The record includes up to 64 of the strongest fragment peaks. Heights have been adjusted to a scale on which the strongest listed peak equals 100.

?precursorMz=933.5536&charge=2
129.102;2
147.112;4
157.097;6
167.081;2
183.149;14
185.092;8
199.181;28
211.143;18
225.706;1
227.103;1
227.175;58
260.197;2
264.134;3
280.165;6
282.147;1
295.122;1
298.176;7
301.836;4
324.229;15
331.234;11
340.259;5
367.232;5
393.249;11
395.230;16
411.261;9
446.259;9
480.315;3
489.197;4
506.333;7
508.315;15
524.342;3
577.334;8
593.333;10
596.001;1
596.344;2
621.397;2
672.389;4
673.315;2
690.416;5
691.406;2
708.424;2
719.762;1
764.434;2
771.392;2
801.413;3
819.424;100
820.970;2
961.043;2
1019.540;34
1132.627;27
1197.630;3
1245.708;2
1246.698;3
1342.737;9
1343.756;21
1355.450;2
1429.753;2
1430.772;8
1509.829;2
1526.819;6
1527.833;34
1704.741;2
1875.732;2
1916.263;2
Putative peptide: LLLPSPILSIPEFN[Deamidated]ALK (very strong)
PTMs: deamidation on N14; Calculated mass: 1865.0914 Da; Precursor mass error: +0.7 ppm; Share of listed intensity explained: 74%; Backbone bonds with an ion: 12 of 16; Protein: Glutamate synthase [NADH] (SMACR_02431, A0A8S8ZNE8); Location: 616-632; Order not fixed by the main ion series: P4-S5, S9-I10, P11-E12
Annotated peaks: 129.102 y1-18, 147.112 y1, 157.097 internal PS-28, 167.081 internal PS-18, 183.149 internal LP-28, 185.092 internal PS, 199.181 a2, 211.143 internal LP, 227.103 internal PE, 227.175 b2, 260.197 y2, 264.134 internal PSP-18, 280.165 internal LPS-18, 282.147 internal PSP, 298.176 internal LPS, 324.229 internal LLP, 331.234 y3, 340.259 b3, 395.230 internal LPSP, 411.261 internal LLPS, 446.259 y4, 489.197 internal PEFN[Deamidated], 506.333 b5-18, 508.315 internal PSPIL, 524.342 b5, 593.333 y5, 621.397 b6, 673.315 internal PEFN[Deamidated]AL, 801.413 y7-18, 819.424 y7, 1019.540 y9, 1132.627 y10, 1245.708 y11, 1509.829 y14-17

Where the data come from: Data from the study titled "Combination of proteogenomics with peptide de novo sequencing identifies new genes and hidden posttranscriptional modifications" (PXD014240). Sampled organism(s): Sordaria macrospora. Sample details: strain: R19027 (wild type); genotype: wild type; genome: PRJNA391581; material: mycelium; time: 7 days; medium: BMM liquid medium; method: trypsin digestion, pH 8. Peptides were generated by digestion with trypsin.